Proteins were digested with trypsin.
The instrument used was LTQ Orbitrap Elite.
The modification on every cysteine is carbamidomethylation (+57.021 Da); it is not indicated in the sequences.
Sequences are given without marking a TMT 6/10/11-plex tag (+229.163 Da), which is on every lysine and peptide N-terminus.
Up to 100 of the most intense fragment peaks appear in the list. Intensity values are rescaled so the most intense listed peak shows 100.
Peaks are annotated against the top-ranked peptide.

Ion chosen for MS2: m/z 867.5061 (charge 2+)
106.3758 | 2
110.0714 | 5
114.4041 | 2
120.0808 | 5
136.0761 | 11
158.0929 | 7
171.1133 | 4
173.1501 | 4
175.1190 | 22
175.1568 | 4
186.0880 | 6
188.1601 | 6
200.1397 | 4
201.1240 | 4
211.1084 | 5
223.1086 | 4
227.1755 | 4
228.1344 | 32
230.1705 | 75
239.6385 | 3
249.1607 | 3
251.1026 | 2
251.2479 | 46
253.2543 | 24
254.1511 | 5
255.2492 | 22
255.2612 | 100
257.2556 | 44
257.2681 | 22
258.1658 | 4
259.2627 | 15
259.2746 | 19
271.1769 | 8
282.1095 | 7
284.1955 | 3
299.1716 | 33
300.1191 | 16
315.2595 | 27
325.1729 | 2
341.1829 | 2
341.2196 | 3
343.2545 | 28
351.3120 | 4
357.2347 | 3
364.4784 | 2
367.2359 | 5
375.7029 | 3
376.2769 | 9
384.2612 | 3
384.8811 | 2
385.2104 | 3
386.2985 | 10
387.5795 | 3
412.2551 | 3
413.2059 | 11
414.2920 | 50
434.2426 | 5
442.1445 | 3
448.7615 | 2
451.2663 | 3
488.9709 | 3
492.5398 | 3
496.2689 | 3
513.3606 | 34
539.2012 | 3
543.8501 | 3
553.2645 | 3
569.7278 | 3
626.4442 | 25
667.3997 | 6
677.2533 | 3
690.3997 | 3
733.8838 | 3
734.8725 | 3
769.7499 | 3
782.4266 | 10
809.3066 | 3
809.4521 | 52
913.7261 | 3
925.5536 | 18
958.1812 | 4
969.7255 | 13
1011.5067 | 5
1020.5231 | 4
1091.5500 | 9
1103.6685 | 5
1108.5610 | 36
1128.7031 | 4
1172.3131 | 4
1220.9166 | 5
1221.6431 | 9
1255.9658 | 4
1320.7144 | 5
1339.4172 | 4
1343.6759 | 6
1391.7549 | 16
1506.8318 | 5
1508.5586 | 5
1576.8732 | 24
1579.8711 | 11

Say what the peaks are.
175.1190 -> y1, 451.2663 -> y3, 809.4521 -> y7, 1011.5067 -> y9, 1108.5610 -> y10, 1221.6431 -> y11, 1320.7144 -> y12, 1391.7549 -> y13, 343.2545 -> b1, 414.2920 -> b2, 513.3606 -> b3, 626.4442 -> b4, 925.5536 -> b7, 158.0929 -> y1-NH3, 271.1769 -> y2-NH3, 434.2426 -> y3-NH3, 315.2595 -> a1, 386.2985 -> a2, 282.1095 -> int PSD-H2O, 284.1955 -> int AVL, 300.1191 -> int PSD, 413.2059 -> int LPSD, 136.0761 -> immonium Y, 230.1705 -> cleaved tag

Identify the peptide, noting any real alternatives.
LAVLPSDIGTSYIR, very strong, 99%